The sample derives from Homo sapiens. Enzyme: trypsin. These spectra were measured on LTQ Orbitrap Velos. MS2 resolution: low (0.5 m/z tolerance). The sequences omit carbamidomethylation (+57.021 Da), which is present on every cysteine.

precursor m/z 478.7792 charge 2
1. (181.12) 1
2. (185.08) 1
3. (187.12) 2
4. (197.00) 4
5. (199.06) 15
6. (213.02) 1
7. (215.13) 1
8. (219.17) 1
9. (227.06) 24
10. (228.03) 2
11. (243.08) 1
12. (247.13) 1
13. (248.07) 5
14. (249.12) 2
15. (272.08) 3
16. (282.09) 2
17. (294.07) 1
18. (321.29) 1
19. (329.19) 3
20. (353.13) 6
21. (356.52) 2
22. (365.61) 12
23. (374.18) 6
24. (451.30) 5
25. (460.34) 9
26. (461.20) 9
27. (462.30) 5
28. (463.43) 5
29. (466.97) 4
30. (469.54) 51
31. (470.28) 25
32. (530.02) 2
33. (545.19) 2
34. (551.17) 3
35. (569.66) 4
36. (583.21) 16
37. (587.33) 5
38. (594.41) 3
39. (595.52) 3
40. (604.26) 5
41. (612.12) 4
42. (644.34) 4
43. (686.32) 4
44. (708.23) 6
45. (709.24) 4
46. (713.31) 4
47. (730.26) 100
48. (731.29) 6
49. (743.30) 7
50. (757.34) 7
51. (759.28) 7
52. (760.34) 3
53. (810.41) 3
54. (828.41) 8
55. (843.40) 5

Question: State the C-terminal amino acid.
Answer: Residue: arginine (R).

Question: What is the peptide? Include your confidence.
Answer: ILFTEATR[Label:13C(6)]
Estimated confidence: 99%
Other possibilities: none found

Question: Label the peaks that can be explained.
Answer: 282.09 y2; 353.13 y3; 583.21 y5; 730.26 y6; 365.61 y6++; 843.40 y7; 227.06 b2; 374.18 b3; 604.26 b5; 713.31 y6-NH3; 199.06 a2; 469.54 p-H2O++; 731.29 y6 M+1

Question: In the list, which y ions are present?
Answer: y2, y3, y5, y6 and y7.

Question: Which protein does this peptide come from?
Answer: 26S proteasome non-ATPase regulatory subunit 8 (PSMD8, P48556), residues 282 to 289.

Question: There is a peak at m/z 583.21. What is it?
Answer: It is y5 at m/z 583.21: the last 5 residues (TEATR), charge 1+.

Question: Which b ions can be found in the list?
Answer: b2, b3 and b5.